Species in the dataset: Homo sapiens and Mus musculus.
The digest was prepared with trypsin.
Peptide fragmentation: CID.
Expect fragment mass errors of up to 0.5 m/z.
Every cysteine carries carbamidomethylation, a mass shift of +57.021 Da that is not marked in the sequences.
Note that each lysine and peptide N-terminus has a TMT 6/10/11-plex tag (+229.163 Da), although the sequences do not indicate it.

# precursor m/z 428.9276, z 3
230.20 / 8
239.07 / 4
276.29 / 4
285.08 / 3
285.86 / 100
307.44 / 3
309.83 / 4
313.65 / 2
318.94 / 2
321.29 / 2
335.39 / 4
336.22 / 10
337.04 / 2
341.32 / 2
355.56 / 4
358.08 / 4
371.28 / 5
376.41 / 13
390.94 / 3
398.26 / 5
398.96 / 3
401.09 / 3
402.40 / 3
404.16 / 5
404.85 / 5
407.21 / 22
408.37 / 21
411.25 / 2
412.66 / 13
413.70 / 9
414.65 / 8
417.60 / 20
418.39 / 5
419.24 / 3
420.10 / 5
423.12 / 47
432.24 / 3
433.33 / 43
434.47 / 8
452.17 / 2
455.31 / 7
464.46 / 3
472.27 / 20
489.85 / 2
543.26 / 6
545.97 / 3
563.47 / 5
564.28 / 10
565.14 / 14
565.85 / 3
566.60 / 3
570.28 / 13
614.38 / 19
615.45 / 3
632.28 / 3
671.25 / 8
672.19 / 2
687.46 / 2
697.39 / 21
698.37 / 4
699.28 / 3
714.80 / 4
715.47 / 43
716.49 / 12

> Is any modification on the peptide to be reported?
No, none to report.

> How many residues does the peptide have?
Residue count: 8.

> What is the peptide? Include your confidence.
LEAATHGK, probability 99%

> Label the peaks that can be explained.
285.86: y3^2+; 423.12: precursor-H2O^3+; 433.33: y2; 715.47: b5; 407.21: y6^2+; 697.39: b5-H2O; 472.27: b2; 614.38: b4; 376.41: y1; 570.28: y3; 716.49: b5 M+1; 336.22: y4^2+; 671.25: y4; 434.47: y2 M+1; 543.26: b3; 698.37: b5-H2O M+1; 615.45: b4 M+1; 672.19: y4 M+1

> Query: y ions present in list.
y1, y2, y3, y4 and y6.